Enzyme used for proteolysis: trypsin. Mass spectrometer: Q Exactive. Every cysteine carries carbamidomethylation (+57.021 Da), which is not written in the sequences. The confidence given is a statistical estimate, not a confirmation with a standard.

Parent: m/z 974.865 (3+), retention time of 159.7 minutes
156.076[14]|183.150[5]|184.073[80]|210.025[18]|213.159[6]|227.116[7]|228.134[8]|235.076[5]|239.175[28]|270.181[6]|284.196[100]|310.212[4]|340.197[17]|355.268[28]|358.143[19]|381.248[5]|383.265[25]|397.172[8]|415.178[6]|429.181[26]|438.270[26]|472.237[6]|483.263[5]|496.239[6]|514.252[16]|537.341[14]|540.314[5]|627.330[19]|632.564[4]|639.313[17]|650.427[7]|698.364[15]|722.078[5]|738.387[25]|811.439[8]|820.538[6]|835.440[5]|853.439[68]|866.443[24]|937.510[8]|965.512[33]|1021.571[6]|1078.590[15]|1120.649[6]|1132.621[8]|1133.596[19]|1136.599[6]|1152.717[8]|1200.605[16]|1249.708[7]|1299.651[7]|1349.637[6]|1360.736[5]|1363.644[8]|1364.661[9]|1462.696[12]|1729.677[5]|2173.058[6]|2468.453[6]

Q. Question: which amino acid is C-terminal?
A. The residue is histidine (H).

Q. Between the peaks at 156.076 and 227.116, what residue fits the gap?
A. The gap equals 71.040 and corresponds to alanine (A), which has a residue mass of 71.037.

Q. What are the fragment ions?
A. b3+ at 284.196, y8+ at 853.439, a4+ at 355.268, internal PEMA at 429.181, internal PLVQ at 438.270, b4+ at 383.265, y7-H2O+ at 738.387, internal PEM at 358.143, internal PSETVI at 627.330, y3+ at 340.197, internal PEMAPL at 639.313, internal PSETV at 514.252, y11+ at 1200.605, y1+ at 156.076, internal PLVQV at 537.341, b8+ at 811.439, y12+ at 1363.644, y12-CH4SO+ at 1299.651, y2+ at 227.116, internal PLVQVL at 650.427, b11+ at 1120.649, y11-CH4SO+ at 1136.599, b10+ at 1021.571, internal AVV at 270.181, y8-H2O+ at 835.440, y25-H2O++ at 1360.736, y5+ at 540.314, internal APLV at 381.248, internal PLV at 310.212

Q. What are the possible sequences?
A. LAVVPEMAPLVQVLVYSM(ox)LPSETVIAH [0.99]

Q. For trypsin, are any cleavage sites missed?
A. None were missed.

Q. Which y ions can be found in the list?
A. y1, y2, y3, y5, y8, y11 and y12.

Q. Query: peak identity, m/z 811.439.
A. m/z 811.439 is assigned as b8+, that is, the first 8 residues (LAVVPEMA), charge 1+.